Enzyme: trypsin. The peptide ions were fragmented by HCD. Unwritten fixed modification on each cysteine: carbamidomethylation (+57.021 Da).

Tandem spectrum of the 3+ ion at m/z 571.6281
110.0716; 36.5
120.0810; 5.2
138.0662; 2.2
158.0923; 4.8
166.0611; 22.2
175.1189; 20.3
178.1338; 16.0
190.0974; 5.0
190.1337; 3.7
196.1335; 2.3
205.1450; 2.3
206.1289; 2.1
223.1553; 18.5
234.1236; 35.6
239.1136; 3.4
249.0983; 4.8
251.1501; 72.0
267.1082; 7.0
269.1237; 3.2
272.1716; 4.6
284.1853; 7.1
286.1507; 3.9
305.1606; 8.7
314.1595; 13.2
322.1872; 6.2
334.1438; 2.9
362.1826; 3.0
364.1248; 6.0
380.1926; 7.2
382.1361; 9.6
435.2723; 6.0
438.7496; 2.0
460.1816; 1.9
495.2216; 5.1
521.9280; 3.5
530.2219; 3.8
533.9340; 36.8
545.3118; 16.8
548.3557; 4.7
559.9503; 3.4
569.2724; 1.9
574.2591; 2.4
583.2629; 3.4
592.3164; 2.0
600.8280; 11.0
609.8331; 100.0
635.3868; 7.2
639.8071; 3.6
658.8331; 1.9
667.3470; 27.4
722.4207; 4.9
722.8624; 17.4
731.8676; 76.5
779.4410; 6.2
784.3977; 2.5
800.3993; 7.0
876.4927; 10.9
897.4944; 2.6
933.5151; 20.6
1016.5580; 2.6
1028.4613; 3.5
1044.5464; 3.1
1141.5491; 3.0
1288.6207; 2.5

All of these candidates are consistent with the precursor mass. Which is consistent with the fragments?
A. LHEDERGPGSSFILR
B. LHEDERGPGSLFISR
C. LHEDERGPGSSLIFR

Result: C, LHEDERGPGSSLIFR.

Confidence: 0.99
Annotation: 175.1189 = y1 +R, 322.1872 = y2 +F, 435.2723 = y3 +I, 548.3557 = y4 +L, 635.3868 = y5 +S, 722.4207 = y6 +S, 779.4410 = y7 +G, 876.4927 = y8 +P, 438.7496 = y8²⁺, 933.5151 = y9 +G, 545.3118 = y10²⁺ +R, 609.8331 = y11²⁺ +E, 667.3470 = y12²⁺ +D, 731.8676 = y13²⁺ +E, 800.3993 = y14²⁺ +H, 533.9340 = y14³⁺, 251.1501 = b2 +LH, 380.1926 = b3 +E, 495.2216 = b4 +D, 583.2629 = b11²⁺, 639.8071 = b12²⁺ +L, 158.0923 = y1-NH3, 305.1606 = y2-NH3, 600.8280 = y11-H2O²⁺, 658.8331 = y12-NH3²⁺, 722.8624 = y13-H2O²⁺, 362.1826 = b3-H2O, 574.2591 = b11-H2O²⁺, 223.1553 = a2, 239.1136 = HE-CO internal, 249.0983 = HE-H2O internal, 267.1082 = HE internal, 286.1507 = ER internal, 364.1248 = HED-H2O internal, 382.1361 = HED internal, 530.2219 = EDER internal, 110.0716 = Imm-H, 120.0810 = Imm-F